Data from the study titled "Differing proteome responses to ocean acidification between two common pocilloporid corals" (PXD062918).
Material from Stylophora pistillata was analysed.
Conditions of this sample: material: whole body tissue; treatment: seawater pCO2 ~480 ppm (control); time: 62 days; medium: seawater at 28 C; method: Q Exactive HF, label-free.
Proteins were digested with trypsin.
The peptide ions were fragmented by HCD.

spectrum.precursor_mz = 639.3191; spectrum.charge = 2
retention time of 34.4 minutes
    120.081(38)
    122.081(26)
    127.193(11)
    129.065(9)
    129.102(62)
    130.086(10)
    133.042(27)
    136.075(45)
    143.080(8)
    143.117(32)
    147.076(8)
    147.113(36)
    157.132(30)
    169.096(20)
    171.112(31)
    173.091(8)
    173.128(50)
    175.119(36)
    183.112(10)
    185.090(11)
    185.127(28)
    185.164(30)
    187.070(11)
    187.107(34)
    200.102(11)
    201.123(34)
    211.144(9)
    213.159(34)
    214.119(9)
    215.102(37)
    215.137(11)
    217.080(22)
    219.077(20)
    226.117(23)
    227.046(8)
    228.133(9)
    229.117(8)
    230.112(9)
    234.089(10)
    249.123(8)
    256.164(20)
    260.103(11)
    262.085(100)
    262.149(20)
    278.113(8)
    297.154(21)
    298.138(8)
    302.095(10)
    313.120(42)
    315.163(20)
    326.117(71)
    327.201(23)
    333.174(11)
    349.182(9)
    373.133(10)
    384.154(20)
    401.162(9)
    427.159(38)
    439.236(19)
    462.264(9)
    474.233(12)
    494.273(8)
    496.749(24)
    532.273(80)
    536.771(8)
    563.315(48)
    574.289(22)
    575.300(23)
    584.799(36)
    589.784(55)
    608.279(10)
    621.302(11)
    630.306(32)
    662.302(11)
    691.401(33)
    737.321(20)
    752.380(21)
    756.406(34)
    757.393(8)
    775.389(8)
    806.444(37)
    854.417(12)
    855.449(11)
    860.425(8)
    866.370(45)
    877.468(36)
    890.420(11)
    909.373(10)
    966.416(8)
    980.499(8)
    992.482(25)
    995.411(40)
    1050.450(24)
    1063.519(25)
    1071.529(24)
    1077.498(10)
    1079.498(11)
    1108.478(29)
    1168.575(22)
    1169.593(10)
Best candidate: VDADADKTLSSR
Reliability: 0.99
Modified residues: none | Elemental formula: C51H88N16O22 | Precursor mass error: -1.8 ppm | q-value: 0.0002 | Protein's organism: Stylophora pistillata | Measured neutral mass: 1276.624 Da | Residues whose order the peaks leave open: none
Labelled peaks:
  175.119 y1
  262.149 y2
  349.182 y3
  462.264 y4
  563.315 y5
  691.401 y6
  806.444 y7
  877.468 y8
  439.236 y8++
  992.482 y9
  496.749 y9++
  1063.519 y10
  532.273 y10++
  589.784 y11++
  215.102 b2
  401.162 b4
  860.425 y8-NH3
  187.107 a2
  630.306 precursor-H2O++
  302.095 int(DAD)
  315.163 int(ADK)
  373.133 int(DADA)